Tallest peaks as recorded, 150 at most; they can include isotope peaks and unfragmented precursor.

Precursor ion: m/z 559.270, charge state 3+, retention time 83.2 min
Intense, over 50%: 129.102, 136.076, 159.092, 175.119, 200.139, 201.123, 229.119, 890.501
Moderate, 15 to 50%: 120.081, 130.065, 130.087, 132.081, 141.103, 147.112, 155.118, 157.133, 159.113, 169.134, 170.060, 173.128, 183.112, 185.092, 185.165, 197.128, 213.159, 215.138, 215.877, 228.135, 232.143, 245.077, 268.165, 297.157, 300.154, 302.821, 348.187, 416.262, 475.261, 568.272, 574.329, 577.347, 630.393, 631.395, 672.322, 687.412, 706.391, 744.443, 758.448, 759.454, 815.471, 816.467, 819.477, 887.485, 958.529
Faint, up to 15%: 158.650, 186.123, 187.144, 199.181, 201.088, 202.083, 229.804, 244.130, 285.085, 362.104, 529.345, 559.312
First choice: NLMDDEAEALVGKDR
Match confidence: 99%
Chemical formula: C68H114N20O27S
Cleavages seen: 8 of 14
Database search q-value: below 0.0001
Precursor neutral mass: 1674.788 Da
Peak labels: 200.139 [a2], 175.119 [y1], 475.261 [y4], 574.329 [y5], 758.448 [y7], 887.485 [y8], 228.135 [b2], 958.529 [y9], 687.412 [y6], 759.454 [y7 iso1], 362.104 [internal-MDD]

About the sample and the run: Species listed for the study: Candida albicans and Proteus mirabilis HI4320. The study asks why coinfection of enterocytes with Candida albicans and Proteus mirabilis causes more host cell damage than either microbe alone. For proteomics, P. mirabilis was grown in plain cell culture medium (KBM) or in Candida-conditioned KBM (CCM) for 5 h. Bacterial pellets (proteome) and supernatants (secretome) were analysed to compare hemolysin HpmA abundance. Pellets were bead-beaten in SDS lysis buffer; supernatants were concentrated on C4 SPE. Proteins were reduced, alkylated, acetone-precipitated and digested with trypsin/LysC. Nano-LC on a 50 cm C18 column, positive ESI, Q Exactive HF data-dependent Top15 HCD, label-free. The digestion used trypsin. Spectrometer: Q Exactive HF.